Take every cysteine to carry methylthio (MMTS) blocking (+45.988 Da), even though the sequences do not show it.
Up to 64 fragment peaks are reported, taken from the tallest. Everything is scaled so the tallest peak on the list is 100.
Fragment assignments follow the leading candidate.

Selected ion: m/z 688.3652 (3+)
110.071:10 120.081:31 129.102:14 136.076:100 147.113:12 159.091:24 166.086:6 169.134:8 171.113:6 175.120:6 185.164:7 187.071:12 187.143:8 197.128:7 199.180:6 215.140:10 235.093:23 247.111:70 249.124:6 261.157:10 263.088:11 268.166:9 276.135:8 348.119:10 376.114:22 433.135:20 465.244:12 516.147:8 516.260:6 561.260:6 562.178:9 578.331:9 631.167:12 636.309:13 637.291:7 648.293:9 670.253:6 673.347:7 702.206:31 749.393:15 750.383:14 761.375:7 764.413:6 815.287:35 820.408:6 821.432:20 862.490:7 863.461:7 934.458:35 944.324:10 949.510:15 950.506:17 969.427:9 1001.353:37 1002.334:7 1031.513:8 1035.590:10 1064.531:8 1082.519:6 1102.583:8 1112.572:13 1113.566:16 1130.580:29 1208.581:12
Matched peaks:
  120.081 Imm-F
  159.091 Imm-W
  821.432 y7
  129.102 y1-H2O
  465.244 y4
  1208.581 y11
  147.113 y1
  215.140 b2
  261.157 y2
  578.331 y5
  268.166 b3-H2O
  187.143 a2
  1064.531 y9
  197.128 b2-H2O
  764.413 y6
Call: LTAVSVGVQGSGWGWLGFNK, 0.90
Monoisotopic mass: 2062.0636 Da; Mass error: +4.9 ppm; Matched intensity: 20%; Bonds covered: 9 of 19; Protein: Superoxide dismutase [Mn], mitochondrial (Sod2, P07895); Position in protein: 135-154; Precursor neutral mass: 2062.074 Da

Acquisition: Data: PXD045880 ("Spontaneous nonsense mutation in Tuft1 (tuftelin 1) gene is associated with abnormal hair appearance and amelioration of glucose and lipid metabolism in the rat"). Sample from Rattus norvegicus. Recorded for this sample: strain: BXH6 recombinant inbred; material: liver; genotype: Tuft1 nonsense mutant. The protease here was trypsin. The instrument was Orbitrap Exploris 480, and the fragmentation method was HCD.